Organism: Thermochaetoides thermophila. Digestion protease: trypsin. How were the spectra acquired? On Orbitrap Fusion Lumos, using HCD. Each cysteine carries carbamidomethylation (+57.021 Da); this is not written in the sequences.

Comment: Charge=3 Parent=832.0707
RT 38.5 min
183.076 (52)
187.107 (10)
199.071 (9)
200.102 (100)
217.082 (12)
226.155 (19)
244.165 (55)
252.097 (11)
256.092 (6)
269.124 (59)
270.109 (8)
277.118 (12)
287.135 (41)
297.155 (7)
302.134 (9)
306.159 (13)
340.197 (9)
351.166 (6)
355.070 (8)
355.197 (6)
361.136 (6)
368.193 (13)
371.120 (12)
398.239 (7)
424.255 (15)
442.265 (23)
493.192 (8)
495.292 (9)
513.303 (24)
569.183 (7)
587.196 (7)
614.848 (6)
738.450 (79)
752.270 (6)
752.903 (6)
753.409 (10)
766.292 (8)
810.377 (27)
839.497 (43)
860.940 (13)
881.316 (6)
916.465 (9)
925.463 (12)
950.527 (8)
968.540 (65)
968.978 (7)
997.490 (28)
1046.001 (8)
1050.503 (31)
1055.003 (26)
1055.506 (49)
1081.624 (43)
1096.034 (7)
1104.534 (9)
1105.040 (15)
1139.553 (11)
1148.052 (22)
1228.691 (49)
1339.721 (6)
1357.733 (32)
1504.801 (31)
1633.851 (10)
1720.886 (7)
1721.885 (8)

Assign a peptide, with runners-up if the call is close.
AQSVN[+0.9840]GSESEFEFIETPKAPTPK
Match probability: 99%
Alternatives: nothing close

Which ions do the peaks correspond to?
b2-NH3+ 183.08; internal SV 187.11; internal SE-H2O 199.07; b2+ 200.10; internal SE 217.08; y2-H2O+ 226.16; y2+ 244.17; b3-H2O+ 269.12; b3-NH3+ 270.11; internal EF 277.12; b3+ 287.14; internal SVN[+0.9840] 302.13; internal GSES 361.14; b4-H2O+ 368.19; internal TPKA 398.24; y4-H2O+ 424.26; y4+ 442.27; internal ESEF 493.19; y5-H2O+ 495.29; y5+ 513.30; y11++ 614.85; y7+ 738.45; y13++ 752.90; y13++ M+1 753.41; y8+ 839.50; y15++ 860.94; y16-H2O++ 916.47; y16++ 925.46; y9-H2O+ 950.53; y9+ 968.54; y17++ 968.98; y18++ 997.49; y19-H2O++ 1046.00; y19++ 1055.00; y19++ M+1 1055.51; y10+ 1081.62; y20-NH3++ 1096.03; y20++ 1104.53; y20++ M+1 1105.04; y21++ 1148.05; y11+ 1228.69; y12-H2O+ 1339.72; y12+ 1357.73; y13+ 1504.80; y14+ 1633.85; y15+ 1720.89; y15+ M+1 1721.89

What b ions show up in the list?
b2 and b3.

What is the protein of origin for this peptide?
sphingolipid C(9)-methyltransferase (CTHT_0071450, G0SFN1, Chaetomium thermophilum), residues 4 to 26.